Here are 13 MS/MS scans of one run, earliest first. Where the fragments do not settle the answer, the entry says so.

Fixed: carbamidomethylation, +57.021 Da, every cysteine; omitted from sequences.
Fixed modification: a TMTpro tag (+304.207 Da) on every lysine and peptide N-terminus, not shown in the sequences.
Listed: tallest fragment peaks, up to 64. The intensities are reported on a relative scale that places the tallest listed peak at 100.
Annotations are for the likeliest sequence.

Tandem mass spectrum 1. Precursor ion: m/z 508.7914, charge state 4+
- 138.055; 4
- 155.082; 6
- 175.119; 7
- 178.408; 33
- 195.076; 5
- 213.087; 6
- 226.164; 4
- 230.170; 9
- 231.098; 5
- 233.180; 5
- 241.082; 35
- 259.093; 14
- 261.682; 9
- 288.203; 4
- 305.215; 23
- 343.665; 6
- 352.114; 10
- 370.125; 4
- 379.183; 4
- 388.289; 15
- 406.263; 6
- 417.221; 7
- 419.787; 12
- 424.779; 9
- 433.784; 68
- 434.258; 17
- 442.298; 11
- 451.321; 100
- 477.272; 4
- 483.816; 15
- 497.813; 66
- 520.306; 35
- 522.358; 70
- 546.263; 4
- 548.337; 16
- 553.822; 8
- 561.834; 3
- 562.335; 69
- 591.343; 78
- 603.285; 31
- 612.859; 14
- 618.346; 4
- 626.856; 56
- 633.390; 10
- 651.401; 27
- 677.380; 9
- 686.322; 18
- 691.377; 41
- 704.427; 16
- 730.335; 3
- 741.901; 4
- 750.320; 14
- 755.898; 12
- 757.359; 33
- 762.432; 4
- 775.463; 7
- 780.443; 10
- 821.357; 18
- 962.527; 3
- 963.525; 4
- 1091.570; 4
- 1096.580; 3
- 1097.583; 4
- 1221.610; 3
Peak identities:
  451.32 y1+
  226.16 y1++
  522.36 y2+
  261.68 y2++
  651.40 y3+
  780.44 y4+
  434.26 b1+
  433.78 b2++
  497.81 b3++
  562.34 b4++
  626.86 b5++
  691.38 b6++
  755.90 b7++
  633.39 y3-H2O+
  762.43 y4-H2O+
  424.78 b2-H2O++
  553.82 b4-NH3++
  618.35 b5-NH3++
  406.26 a1+
  231.10 internal-EE-CO
  241.08 internal-EE-H2O
  259.09 internal-EE
  305.22 cleaved tag
Best candidate: EKQEEEEAK (almost certain, 99%)
Measured neutral mass: 2031.136 Da
Residues whose order the peaks leave open: none

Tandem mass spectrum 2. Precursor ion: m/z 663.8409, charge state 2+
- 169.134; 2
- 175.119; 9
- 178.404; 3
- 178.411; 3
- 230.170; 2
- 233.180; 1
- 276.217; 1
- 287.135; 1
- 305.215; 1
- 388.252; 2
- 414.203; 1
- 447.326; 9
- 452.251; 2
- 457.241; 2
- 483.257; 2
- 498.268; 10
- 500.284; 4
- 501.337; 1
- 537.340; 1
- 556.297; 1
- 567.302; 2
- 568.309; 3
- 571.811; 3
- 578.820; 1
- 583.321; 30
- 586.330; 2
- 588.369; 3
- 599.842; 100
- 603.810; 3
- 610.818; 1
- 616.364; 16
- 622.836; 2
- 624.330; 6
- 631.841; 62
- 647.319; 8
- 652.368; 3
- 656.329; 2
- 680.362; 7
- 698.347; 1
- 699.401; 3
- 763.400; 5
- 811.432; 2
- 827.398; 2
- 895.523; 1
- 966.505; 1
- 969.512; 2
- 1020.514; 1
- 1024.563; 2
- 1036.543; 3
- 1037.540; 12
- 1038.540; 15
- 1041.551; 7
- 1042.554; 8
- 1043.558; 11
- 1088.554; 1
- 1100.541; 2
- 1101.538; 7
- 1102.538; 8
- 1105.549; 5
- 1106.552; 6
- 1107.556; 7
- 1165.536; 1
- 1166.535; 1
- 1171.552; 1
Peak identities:
  175.12 y1+
  500.28 y4+
  647.32 y5+
  452.25 b1+
  680.36 b3+
  827.40 b4+
  287.14 y2-NH3+
  483.26 y4-NH3+
  583.32 y5-CH4SO+
  698.35 y6-CH4SO+
  811.43 y7-CH4SO+
  501.34 b2-CH4SO+
  616.36 b3-CH4SO+
  763.40 b4-CH4SO+
  537.34 a2+
  652.37 a3+
  631.84 p-CH4SO++
  305.22 cleaved tag
Best candidate: M(+15.99)IDM(+15.99)PVER (highly likely, 90%)
Measured neutral mass: 1325.667 Da
Residues whose order the peaks leave open: I2-D3, P5-E7

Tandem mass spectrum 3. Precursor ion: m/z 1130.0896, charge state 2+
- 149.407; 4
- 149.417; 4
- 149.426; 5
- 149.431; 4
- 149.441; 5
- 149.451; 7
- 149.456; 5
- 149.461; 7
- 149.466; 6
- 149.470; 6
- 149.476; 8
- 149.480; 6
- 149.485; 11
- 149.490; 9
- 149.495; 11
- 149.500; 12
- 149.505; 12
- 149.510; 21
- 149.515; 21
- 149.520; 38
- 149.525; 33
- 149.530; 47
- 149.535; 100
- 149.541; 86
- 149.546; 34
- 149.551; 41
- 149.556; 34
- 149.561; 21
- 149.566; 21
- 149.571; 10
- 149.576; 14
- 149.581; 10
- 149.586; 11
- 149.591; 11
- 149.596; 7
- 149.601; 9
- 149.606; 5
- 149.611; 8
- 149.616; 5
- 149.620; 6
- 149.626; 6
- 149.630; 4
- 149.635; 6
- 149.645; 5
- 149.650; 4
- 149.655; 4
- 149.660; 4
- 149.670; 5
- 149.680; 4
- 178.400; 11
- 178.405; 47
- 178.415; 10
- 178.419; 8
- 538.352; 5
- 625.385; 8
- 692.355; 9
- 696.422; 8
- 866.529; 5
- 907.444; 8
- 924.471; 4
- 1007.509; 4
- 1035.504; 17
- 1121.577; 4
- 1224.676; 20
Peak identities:
  538.35 y2+
  625.39 y3+
  696.42 y4+
  866.53 y6+
  1224.68 y10+
  692.36 b4+
  907.44 b6+
  1035.50 b7+
  1007.51 a7+
  1121.58 p-NH3++
Best candidate: TNGDSQQPSSSGLASSK (highly likely, 90%)
Measured neutral mass: 2258.165 Da
Residues whose order the peaks leave open: T1-D4, S5-Q6, P8-S11, G12-L13, S16-K17

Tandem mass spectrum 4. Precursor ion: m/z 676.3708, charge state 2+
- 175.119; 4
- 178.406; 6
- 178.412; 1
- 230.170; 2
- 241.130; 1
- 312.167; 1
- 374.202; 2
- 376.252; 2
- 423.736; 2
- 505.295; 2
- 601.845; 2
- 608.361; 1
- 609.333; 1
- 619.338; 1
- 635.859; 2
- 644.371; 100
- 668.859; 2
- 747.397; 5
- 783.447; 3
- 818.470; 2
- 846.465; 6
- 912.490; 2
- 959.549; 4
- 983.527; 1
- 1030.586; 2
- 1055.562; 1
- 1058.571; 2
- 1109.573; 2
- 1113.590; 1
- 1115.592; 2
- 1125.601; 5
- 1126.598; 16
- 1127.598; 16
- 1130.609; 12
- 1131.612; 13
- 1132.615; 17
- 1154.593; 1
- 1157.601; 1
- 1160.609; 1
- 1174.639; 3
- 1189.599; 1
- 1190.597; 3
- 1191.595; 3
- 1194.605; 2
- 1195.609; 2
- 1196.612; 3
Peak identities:
  175.12 y1+
  376.25 b1+
  505.30 b2+
  619.34 b3+
  747.40 b4+
  846.47 b5+
  959.55 b6+
  1030.59 b7+
  783.45 y7-CH4SO+
  912.49 y8-CH4SO+
  818.47 a5+
  644.37 p-CH4SO++
Best candidate: AENQVLAM(+15.99)R (highly likely, 90%)
Measured neutral mass: 1350.727 Da
Residues whose order the peaks leave open: none

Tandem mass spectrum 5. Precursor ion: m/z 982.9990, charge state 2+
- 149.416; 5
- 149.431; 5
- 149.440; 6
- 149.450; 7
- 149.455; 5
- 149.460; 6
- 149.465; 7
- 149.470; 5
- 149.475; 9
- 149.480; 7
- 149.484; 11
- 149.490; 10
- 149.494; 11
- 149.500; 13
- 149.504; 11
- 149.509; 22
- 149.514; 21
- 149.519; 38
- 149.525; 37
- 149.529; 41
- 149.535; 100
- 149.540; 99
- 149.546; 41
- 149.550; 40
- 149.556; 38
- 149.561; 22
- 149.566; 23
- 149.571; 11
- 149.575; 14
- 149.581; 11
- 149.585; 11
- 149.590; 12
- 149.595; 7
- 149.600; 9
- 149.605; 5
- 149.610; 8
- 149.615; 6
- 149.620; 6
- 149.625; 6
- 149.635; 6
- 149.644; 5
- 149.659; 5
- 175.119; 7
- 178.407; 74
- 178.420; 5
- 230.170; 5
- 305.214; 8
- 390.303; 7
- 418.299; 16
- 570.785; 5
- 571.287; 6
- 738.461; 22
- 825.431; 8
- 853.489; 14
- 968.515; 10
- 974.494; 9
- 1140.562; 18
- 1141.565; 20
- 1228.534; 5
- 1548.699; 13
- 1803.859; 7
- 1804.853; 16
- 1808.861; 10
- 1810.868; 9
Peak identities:
  175.12 y1+
  738.46 y3+
  853.49 y4+
  968.52 y5+
  1140.56 y7+
  570.79 y7++
  418.30 b1+
  825.43 b4+
  390.30 a1+
  305.21 cleaved tag
  571.29 y7++ isotope
  1141.57 y7+ isotope
Best candidate: IYEDGDDDMKR (highly likely, 90%)
Measured neutral mass: 1963.983 Da
Residues whose order the peaks leave open: Y2-D4, G5-D6, M9-K10

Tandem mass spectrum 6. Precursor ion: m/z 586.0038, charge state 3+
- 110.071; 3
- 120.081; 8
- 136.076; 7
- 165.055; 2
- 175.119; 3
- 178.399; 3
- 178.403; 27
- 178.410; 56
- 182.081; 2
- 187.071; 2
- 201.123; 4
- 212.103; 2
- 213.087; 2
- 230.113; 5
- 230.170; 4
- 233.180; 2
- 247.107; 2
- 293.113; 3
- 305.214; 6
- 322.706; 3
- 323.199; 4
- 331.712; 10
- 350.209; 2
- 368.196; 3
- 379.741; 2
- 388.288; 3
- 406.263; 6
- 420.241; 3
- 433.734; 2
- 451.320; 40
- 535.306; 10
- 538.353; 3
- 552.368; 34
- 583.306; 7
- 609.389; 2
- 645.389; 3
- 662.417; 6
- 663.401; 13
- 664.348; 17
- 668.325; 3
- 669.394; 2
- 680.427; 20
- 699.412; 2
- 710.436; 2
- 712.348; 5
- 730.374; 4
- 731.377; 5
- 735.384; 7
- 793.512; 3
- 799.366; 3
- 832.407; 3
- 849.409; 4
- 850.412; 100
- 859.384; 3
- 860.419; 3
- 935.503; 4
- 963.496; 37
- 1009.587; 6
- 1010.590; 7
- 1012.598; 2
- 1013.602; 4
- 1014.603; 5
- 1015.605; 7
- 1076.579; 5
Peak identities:
  451.32 y1+
  552.37 y2+
  680.43 y3+
  793.51 y4+
  406.26 b1+
  535.31 b2+
  664.35 b3+
  735.38 b4+
  850.41 b5+
  963.50 b6+
  1076.58 b7+
  662.42 y3-H2O+
  663.40 y3-NH3+
  331.71 y3-H2O++
  832.41 b5-H2O+
  935.50 a6+
  187.07 internal-AD
  212.10 internal-QT-H2O
  230.11 internal-QT
  305.21 cleaved tag
Best candidate: TEEADLLQTK (almost certain, 99%)
Measured neutral mass: 1754.990 Da
Residues whose order the peaks leave open: none

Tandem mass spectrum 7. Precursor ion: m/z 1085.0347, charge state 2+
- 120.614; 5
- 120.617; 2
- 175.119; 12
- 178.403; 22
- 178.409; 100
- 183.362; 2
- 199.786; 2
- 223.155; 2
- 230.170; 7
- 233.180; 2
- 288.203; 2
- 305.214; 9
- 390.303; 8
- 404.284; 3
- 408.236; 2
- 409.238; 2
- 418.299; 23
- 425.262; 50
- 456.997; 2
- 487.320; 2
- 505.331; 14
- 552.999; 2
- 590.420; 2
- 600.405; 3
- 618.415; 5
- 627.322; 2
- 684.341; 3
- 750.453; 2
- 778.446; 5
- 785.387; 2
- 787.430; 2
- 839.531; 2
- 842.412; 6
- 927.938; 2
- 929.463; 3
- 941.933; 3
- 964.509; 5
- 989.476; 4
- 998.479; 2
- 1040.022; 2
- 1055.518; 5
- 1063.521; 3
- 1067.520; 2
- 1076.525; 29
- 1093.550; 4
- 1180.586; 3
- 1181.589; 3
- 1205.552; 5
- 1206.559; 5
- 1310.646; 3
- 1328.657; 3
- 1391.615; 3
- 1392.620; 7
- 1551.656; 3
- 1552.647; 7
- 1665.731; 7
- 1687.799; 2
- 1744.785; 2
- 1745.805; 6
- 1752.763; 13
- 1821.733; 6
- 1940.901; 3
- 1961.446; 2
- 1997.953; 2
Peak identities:
  175.12 y1+
  288.20 y2+
  425.26 y3+
  627.32 y5+
  684.34 y6+
  785.39 y7+
  842.41 y8+
  989.48 y9+
  1205.55 y11+
  1391.62 y13+
  1551.66 y14+
  418.30 b1+
  505.33 b2+
  618.42 b3+
  778.45 b4+
  964.51 b6+
  1093.55 b7+
  1180.59 b8+
  408.24 y3-NH3+
  487.32 b2-H2O+
  600.41 b3-H2O+
  390.30 a1+
  590.42 a3+
  750.45 a4+
  305.21 cleaved tag
  1181.59 b8+ isotope
  1206.56 y11+ isotope
Best candidate: LSLCGEESFGTGSDHIR (almost certain, 99%)
Measured neutral mass: 2168.055 Da
Residues whose order the peaks leave open: G5-E6, S13-D14

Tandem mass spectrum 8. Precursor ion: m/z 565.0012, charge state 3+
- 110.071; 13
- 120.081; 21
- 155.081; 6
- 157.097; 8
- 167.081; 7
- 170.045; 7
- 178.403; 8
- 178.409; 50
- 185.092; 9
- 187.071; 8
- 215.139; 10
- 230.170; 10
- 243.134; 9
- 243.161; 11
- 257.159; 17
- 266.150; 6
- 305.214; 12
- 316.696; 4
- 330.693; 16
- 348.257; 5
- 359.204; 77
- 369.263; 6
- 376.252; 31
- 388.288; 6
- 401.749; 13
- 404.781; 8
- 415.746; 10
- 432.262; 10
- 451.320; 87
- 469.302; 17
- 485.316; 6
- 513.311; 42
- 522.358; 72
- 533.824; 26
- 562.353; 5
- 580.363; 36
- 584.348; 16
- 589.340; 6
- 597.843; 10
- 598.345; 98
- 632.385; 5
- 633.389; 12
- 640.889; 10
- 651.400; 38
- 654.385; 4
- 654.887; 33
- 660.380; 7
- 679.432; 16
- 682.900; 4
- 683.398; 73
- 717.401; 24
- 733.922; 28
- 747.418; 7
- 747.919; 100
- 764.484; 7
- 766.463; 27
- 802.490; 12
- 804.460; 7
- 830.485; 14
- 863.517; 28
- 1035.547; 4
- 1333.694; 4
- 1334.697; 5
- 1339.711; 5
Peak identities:
  451.32 y1+
  580.36 y2+
  679.43 y3+
  766.46 y4+
  863.52 y5+
  432.26 y5++
  376.25 b1+
  513.31 b2+
  257.16 b2++
  660.38 b3+
  330.69 b3++
  717.40 b4+
  359.20 b4++
  830.49 b5+
  415.75 b5++
  562.35 y2-H2O+
  348.26 a1+
  485.32 a2+
  632.39 a3+
  802.49 a5+
  110.07 immonium H
  120.08 immonium F
  305.21 cleaved tag
Best candidate: AHFGLPSVEK (almost certain, 99%)
Measured neutral mass: 1691.982 Da
Residues whose order the peaks leave open: none

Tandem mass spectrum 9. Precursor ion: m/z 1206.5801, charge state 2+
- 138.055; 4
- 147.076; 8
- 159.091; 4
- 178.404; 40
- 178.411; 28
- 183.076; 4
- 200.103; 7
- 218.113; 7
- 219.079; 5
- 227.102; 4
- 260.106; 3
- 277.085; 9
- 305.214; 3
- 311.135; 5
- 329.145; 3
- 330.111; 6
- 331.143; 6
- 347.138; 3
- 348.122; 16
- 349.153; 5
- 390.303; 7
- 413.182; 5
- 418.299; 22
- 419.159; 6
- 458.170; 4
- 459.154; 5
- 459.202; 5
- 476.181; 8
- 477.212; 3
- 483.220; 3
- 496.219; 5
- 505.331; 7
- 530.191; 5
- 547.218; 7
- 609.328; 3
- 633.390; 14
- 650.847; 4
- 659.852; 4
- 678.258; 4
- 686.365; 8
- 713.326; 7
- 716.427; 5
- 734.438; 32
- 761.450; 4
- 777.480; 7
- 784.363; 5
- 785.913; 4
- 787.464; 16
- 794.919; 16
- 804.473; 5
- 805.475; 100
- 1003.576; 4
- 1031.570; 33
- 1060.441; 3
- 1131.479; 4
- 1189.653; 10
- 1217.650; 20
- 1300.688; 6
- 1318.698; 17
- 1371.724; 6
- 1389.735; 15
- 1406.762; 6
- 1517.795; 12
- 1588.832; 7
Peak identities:
  147.08 y1+
  218.11 y2+
  349.15 y3+
  477.21 y4+
  418.30 b1+
  505.33 b2+
  633.39 b3+
  734.44 b4+
  805.48 b5+
  1031.57 b7+
  1217.65 b8+
  1318.70 b9+
  1389.74 b10+
  1517.80 b11+
  1588.83 b12+
  200.10 y2-H2O+
  331.14 y3-H2O+
  459.20 y4-H2O+
  716.43 b4-H2O+
  787.46 b5-H2O+
  1300.69 b9-H2O+
  1371.72 b10-H2O+
  390.30 a1+
  777.48 a5+
  1003.58 a7+
  1189.65 a8+
  219.08 internal-AM(+15.99)
  227.10 internal-PE
  260.11 internal-QM
  277.09 internal-M(+15.99)E
  311.14 internal-EAQ-H2O
  329.15 internal-EAQ
  330.11 internal-AM(+15.99)E-H2O
  347.14 internal-QAM(+15.99)
  348.12 internal-AM(+15.99)E
  413.18 internal-PEW
  419.16 internal-AM(+15.99)EA
  476.18 internal-QAM(+15.99)E
  713.33 internal-PEWTAQ
  159.09 immonium W
  305.21 cleaved tag
Best candidate: ISQTAPEWTAQAM(+15.99)EAQMAQ (more likely than not, 75%) or ISQTAPEWTAQAMEAQM(+15.99)AQ (less likely, 20%)
The fragments leave the site open.
Measured neutral mass: 2411.146 Da

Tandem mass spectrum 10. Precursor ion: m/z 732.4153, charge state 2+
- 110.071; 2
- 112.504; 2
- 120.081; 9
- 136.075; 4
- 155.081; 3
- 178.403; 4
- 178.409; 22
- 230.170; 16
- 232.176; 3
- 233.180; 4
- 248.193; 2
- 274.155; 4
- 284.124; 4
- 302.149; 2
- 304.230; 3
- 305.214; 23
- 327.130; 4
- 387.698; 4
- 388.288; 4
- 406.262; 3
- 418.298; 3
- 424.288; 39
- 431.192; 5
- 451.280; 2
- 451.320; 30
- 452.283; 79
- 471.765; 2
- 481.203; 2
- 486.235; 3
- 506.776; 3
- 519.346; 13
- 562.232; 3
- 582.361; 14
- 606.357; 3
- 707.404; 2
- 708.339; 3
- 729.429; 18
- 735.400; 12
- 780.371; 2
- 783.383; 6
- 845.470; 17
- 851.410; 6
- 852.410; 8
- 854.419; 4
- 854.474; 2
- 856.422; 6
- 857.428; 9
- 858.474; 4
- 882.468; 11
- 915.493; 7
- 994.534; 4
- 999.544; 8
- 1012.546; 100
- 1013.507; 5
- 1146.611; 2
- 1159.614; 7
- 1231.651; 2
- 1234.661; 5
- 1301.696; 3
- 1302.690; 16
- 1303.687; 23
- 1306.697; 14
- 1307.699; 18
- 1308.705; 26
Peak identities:
  451.32 y1+
  582.36 y2+
  729.43 y3+
  858.47 y4+
  915.49 y5+
  1012.55 y6+
  506.78 y6++
  452.28 b1+
  606.36 b3+
  735.40 b4+
  882.47 b5+
  1013.51 b6+
  994.53 y6-H2O+
  424.29 a1+
  707.40 a4+
  854.47 a5+
  155.08 internal-PG
  284.12 internal-PGE
  431.19 internal-PGEF
  562.23 internal-PGEFM
  120.08 immonium F
  305.21 cleaved tag
Best candidate: FPGEFMK (almost certain, 99%)
Measured neutral mass: 1462.816 Da
Residues whose order the peaks leave open: none

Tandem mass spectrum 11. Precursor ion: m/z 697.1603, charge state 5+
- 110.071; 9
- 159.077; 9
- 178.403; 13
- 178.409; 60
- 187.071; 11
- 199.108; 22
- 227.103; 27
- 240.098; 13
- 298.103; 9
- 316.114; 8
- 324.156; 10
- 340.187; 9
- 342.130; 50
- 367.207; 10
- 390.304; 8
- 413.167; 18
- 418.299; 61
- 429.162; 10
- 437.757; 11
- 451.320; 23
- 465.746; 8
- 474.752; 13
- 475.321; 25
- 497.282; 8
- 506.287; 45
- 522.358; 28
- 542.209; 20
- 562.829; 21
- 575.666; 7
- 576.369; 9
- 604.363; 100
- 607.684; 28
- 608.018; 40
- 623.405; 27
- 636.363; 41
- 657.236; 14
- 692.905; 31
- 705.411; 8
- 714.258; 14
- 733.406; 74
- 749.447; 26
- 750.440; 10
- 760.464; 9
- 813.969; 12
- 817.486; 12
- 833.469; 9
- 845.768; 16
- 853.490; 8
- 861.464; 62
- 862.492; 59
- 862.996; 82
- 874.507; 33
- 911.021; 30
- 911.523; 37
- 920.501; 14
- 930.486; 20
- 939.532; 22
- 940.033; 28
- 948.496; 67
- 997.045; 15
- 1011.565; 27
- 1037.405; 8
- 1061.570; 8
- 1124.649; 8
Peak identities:
  451.32 y1+
  522.36 y2+
  623.41 y3+
  760.46 y4+
  817.49 y5+
  874.51 y6+
  437.76 y6++
  1011.57 y7+
  506.29 y7++
  1124.65 y8+
  562.83 y8++
  636.36 y9++
  692.91 y10++
  749.45 y11++
  813.97 y12++
  862.49 y13++
  911.02 y14++
  607.68 y14+++
  939.53 y15++
  997.05 y16++
  1061.57 y17++
  418.30 b1+
  475.32 b2+
  604.36 b3+
  733.41 b4+
  861.46 b5+
  948.50 b6+
  497.28 y7-H2O++
  853.49 y13-H2O++
  930.49 b6-H2O+
  390.30 a1+
  576.37 a3+
  705.41 a4+
  833.47 a5+
  920.50 a6+
  159.08 internal-GE-CO
  187.07 internal-GE
  199.11 internal-PE-CO
  227.10 internal-PE
  298.10 internal-GEE-H2O
  316.11 internal-GEE
  324.16 internal-PPE
  340.19 internal-PEL
  342.13 internal-PED
  413.17 internal-PEDA
  429.16 internal-SPED
  542.21 internal-PEDAE
  657.24 internal-PEDAED
  110.07 immonium H
  608.02 y14+++ isotope
  863.00 y13++ isotope
  911.52 y14++ isotope
  940.03 y15++ isotope
Best candidate: IGEEQSPEDAEDGPPELLFIHGGHTAK (almost certain, 99%)
Measured neutral mass: 3480.765 Da
Residues whose order the peaks leave open: P7-A10

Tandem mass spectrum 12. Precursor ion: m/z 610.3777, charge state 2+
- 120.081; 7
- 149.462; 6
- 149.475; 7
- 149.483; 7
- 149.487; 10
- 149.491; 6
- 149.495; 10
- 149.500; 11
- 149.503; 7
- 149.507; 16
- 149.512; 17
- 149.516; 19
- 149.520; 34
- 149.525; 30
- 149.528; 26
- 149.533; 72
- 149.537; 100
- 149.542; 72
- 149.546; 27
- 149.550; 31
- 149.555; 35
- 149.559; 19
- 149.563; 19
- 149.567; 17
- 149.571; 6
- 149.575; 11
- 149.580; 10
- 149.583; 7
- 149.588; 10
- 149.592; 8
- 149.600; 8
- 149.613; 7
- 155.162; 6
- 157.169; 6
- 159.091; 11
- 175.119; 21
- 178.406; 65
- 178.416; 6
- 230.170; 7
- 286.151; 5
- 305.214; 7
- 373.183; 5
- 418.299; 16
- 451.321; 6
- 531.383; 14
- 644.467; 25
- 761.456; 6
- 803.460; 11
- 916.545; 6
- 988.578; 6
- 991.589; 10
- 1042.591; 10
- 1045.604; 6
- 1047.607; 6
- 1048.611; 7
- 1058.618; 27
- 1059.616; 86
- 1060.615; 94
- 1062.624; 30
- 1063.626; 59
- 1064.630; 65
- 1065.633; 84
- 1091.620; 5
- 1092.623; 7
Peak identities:
  175.12 y1+
  418.30 b1+
  531.38 b2+
  644.47 b3+
  286.15 y2-NH3+
  373.18 y3-NH3+
  159.09 immonium W
  305.21 cleaved tag
Best candidate: LLLWSQR (highly likely, 90%)
Measured neutral mass: 1218.741 Da
Residues whose order the peaks leave open: W4-Q6

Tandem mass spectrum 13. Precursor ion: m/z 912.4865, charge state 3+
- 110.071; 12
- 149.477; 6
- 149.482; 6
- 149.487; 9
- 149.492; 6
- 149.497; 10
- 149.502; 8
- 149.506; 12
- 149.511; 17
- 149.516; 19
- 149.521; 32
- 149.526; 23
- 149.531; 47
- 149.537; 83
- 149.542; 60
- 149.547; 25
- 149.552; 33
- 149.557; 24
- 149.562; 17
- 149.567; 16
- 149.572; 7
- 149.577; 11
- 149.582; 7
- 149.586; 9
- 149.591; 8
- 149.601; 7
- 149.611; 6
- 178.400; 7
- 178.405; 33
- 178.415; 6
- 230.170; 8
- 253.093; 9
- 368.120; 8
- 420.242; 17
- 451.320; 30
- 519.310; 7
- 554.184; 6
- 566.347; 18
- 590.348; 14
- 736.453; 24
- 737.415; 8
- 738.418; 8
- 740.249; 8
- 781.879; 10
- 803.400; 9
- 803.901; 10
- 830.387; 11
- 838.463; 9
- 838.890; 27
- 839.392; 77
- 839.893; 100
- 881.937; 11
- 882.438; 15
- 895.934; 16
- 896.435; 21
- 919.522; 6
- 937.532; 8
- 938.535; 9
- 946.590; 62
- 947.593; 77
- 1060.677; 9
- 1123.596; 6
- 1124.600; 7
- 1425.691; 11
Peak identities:
  451.32 y1+
  566.35 y2+
  736.45 y4+
  946.59 y6+
  420.24 b1+
  519.31 b2+
  590.35 b3+
  737.42 b4+
  838.46 b5+
  937.53 b6+
  1123.60 b8+
  838.89 b13++
  919.52 b6-H2O+
  368.12 internal-DHD
  110.07 immonium H
  938.54 b6+ isotope
  1124.60 b8+ isotope
Best candidate: DVAFTVGEGEDHDIPIGIDK (almost certain, 99%)
Measured neutral mass: 2734.438 Da
Residues whose order the peaks leave open: G7-E8, G9-D13, P15-I16, G17-I18

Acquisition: The analysed material came from Homo sapiens. The peptides result from digestion with trypsin. Tandem mass spectra were obtained on Orbitrap Fusion Lumos by means of HCD fragmentation.